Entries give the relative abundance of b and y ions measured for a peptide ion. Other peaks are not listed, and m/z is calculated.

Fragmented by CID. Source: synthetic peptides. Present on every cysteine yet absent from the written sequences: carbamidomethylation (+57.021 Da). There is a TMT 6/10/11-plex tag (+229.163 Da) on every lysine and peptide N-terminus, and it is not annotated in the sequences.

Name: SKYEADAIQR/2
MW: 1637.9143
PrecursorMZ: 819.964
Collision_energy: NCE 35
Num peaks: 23
303.178 1 y2
317.202 1 b1
416.262 2 y3
487.299 89 y4
519.305 1 b5++
576.819 28 b6++
602.326 3 y5
612.337 21 b7++
661.867 4 y9++
668.879 15 b8++
673.363 17 y6
674.460 10 b2
732.909 16 b9++
802.405 34 y7
837.523 4 b3
965.469 7 y8
966.566 19 b4
1037.603 5 b5
1152.630 100 b6
1223.667 6 b7
1322.727 2 y9
1336.751 7 b8
1464.810 10 b9

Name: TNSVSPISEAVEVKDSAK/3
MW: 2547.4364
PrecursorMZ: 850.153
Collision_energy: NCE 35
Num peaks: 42
331.218 3 b1
376.276 22 y1
445.261 5 b2
447.313 6 y2
503.818 11 y5++
532.293 16 b3
534.345 54 y3
553.353 30 y6++
617.874 9 y7++
631.361 26 b4
649.372 18 y4
667.408 12 y8++
702.927 32 y9++
718.393 28 b5
767.448 9 y10++
810.964 20 y11++
815.446 31 b6
867.506 2 y12++
916.032 33 y13++
928.530 11 b7
950.543 22 b14++
959.549 24 y14++
1006.630 18 y5
1008.057 100 b15++
1009.083 53 y15++
1015.562 5 b8
1051.573 9 b16++
1052.599 12 y16++
1087.091 14 b17++
1105.698 9 y6
1109.620 17 y17++
1144.605 11 b9
1215.642 9 b10
1234.741 9 y7
1314.710 6 b11
1333.809 4 y8
1404.846 2 y9
1443.753 10 b12
1533.889 1 y10
1542.821 8 b13
1620.921 2 y11
1831.058 1 y13

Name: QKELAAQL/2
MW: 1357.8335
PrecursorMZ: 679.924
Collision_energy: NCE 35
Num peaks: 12
358.229 3 b1
479.310 17 b4++
501.313 4 y7++
515.319 23 y5
550.347 38 b6++
614.377 100 b7++
715.487 1 b2
844.529 3 b3
957.613 3 b4
1001.619 3 y7
1028.651 5 b5
1099.688 8 b6

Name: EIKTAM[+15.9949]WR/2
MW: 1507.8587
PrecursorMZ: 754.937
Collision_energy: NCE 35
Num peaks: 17
359.213 36 b1
361.198 18 y2
472.297 22 b2
501.323 13 b5++
519.292 8 y6++
574.841 10 b6++
575.834 100 y7++
579.271 10 y4
667.881 37 b7++
680.318 19 y5
829.555 21 b3
930.602 9 b4
1001.640 11 b5
1037.576 17 y6
1148.675 13 b6
1150.660 18 y7
1334.754 27 b7